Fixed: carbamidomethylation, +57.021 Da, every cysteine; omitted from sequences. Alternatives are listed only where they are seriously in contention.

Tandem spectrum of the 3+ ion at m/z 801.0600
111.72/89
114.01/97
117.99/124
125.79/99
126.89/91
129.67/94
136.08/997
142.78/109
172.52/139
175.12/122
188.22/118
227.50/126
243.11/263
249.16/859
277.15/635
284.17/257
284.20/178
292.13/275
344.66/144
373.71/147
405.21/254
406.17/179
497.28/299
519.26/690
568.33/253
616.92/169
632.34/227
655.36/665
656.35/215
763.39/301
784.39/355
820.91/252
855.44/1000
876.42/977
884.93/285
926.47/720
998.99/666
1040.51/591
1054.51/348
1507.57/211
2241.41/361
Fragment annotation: immonium Y 136.08, int. QN 243.11, a2 249.16, b2 277.15, y2 284.17, int. YQ 292.13, b3 405.21, b4 519.26, y5 568.33, b5 632.34, y6 655.36, y15++ 763.39, y7 784.39, y16++ 820.91, y8 855.44, y17-NH3++ 876.42, y17++ 884.93, y9 926.47, y10 1040.51
Putative peptide: IYQNIQDGSLDLNAAESGVQHK selected as M+1, uncertain, 60%; or IYQNIQ(deam)DGSLDLNAAESGVQHK, outside chance, 25%; or anything else, outside chance, 15%

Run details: Taxon: Homo sapiens. Proteolytic enzyme: trypsin. Acquired with HCD fragmentation.